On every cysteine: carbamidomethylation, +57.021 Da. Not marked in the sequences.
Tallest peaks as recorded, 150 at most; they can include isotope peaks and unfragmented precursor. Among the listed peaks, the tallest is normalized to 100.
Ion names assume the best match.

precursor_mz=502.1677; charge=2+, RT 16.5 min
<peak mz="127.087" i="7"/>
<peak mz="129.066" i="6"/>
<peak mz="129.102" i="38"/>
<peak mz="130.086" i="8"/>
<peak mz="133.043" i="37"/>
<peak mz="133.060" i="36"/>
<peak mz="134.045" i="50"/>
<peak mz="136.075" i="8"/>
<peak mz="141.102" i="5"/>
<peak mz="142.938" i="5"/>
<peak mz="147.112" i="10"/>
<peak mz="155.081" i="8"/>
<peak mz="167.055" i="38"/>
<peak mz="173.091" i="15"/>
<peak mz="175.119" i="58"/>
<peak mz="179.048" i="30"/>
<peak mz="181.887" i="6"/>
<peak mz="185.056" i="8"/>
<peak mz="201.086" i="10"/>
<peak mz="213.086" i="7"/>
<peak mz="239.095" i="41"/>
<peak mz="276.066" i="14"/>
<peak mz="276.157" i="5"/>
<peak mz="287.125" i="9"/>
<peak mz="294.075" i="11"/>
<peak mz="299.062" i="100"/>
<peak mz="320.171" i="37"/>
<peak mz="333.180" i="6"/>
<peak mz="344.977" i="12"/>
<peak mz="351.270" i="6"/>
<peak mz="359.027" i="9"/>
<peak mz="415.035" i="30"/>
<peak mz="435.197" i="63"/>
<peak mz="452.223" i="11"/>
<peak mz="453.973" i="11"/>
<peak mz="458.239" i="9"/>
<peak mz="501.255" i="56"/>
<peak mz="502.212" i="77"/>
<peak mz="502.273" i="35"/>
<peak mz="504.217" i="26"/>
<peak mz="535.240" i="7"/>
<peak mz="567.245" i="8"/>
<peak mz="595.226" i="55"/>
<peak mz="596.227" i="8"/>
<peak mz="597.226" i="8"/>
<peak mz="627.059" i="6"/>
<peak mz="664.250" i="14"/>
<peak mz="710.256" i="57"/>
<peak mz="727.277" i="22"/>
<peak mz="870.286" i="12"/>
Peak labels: 134.045 -> y1 | 294.075 -> y2 | 320.171 -> b2 | 435.197 -> b3 | 595.226 -> b4 | 710.256 -> b5 | 870.286 -> b6 | 276.066 -> y2-H2O | 133.043 -> imm(C(cam)) | 136.075 -> imm(Y) | 596.227 -> b4 isotope
Leading candidate: RYDCDCD [highly likely]
Calculated mass: 1002.3171 Da
Mass error: +3.7 ppm
Bonds covered: 5 of 6
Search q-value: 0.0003
Taxon: Homo sapiens
Observed mass: 1002.321 Da
Specificity: one end was not made by the enzyme

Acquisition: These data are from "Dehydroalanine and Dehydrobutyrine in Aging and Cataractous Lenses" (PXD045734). Sample organism: Homo sapiens. Recorded for this sample: material: lens fiber cells; extract: urea-insoluble fraction; lens region: outer nucleus. Protease for the digest: trypsin. Which instrument and fragmentation? Q Exactive and HCD.